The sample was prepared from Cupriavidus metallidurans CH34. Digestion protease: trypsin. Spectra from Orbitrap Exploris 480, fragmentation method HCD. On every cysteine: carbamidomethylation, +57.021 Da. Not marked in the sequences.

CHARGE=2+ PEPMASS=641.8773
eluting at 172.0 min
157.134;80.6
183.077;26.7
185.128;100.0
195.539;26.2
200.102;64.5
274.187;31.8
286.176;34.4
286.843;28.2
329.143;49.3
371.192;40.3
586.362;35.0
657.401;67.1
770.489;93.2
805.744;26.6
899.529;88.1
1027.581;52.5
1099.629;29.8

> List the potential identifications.
ALAQELAQAIVR - firm, 99%

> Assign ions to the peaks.
157.134	a2
185.128	b2
200.102	AQ internal
274.187	y2
329.143	AQE internal
371.192	QEL internal
586.362	y5
657.401	y6
770.489	y7
899.529	y8
1027.581	y9

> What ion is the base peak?
The identity of the m/z 185.128 peak is b2: the first 2 residues (AL), charge 1+.